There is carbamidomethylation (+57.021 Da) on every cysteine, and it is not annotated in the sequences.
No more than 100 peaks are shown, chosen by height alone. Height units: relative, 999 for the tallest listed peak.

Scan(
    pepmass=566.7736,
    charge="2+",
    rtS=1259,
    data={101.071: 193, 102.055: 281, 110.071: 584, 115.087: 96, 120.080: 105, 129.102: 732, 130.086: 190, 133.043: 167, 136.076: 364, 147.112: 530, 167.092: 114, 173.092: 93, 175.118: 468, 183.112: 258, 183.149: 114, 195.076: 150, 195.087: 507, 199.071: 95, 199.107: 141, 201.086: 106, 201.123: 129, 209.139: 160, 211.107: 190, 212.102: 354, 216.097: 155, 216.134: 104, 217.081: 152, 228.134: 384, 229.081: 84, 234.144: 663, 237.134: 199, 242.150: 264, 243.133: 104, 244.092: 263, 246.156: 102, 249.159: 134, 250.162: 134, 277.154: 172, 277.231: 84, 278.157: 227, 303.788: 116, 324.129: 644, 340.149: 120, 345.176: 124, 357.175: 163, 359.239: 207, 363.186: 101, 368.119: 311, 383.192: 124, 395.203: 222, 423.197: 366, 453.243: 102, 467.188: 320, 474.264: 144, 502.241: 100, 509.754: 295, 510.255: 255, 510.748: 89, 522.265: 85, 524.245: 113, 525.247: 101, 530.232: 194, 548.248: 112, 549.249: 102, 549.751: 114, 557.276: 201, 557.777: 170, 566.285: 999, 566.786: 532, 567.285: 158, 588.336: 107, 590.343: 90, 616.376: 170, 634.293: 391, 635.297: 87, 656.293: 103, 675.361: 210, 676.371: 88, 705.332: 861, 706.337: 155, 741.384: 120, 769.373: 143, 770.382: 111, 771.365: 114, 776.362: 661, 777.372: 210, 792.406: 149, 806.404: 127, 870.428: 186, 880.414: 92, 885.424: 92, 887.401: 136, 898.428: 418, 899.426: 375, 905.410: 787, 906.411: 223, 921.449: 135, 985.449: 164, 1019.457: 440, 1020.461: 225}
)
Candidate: INEAACDIAR
Confidence: 99%
Not ruled out: none
Modified residues: only the fixed ones; Theoretical neutral mass: 1131.5343 Da; Precursor error: -1.4 ppm; Share of listed intensity explained: 27%; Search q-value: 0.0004; Protein match: Betaine--homocysteine S-methyltransferase 1-like (LOC116294619, A0A6P8HSE7); Residues: 93-102; Specificity: one end was not made by the enzyme; Residues the ladder does not order: none
Fragment ions: y1 175.118, y2 246.156, y3 359.239, y4 474.264, y5 634.293, y6 705.332, y7 776.362, y8 905.410, y9 1019.457, b2 228.134, b3 357.175, b2-NH3 211.107, b3-NH3 340.149, immonium E 102.055, immonium C(cam) 133.043, y5 13C 635.297, y6 13C 706.337, y7 13C 777.372, y8 13C 906.411, y9 13C 1020.461

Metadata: organism=Actinia fragacea. The sample: extract: SDT buffer protein extract, trypsin digest. Peptides were generated by digestion with trypsin. Spectra from Q Exactive HF, fragmentation method HCD.